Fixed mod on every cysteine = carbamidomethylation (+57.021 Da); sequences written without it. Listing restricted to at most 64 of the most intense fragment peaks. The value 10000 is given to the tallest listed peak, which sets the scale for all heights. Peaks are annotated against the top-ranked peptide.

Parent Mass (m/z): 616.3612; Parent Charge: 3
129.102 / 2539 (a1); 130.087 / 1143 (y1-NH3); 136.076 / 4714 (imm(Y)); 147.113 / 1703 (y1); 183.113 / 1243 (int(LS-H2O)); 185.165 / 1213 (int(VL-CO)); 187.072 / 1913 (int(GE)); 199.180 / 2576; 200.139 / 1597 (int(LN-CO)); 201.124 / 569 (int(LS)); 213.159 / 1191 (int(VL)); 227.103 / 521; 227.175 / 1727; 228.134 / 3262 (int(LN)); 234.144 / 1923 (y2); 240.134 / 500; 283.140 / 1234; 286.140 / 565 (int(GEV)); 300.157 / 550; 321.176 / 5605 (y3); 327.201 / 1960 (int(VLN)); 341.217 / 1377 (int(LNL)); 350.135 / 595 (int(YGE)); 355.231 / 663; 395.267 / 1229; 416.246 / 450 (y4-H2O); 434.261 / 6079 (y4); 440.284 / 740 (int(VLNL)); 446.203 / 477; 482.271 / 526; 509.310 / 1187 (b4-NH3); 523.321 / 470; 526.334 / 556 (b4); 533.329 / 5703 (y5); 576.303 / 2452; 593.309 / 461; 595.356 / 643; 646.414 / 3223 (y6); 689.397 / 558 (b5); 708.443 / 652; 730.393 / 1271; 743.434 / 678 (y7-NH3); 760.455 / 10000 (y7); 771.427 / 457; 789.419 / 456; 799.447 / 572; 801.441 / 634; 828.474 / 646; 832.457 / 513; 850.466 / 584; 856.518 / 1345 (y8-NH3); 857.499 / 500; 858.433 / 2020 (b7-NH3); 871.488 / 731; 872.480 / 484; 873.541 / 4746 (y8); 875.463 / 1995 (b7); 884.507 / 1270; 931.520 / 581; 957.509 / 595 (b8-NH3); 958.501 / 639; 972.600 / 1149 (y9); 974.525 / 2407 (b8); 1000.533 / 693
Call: [+43.0058]-LLQKYGEVLNLVLSSK 0.85 / LLQK[+43.0058]YGEVLNLVLSSK 0.15
PTMs: carbamylation on the N-terminus
Calculated mass: 1846.0564 Da
Error: +2.9 ppm
Intensity explained: 76%
From protein: DnaJ homolog subfamily C member 17 (DNAJC17, Q9NVM6)
Location: 197-212
Organism: Homo sapiens
Order not shown by the fragments: L1-K4, G6-E7

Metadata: Sample source (organism): Homo sapiens. The digestion used trypsin. Precursors were fragmented using HCD.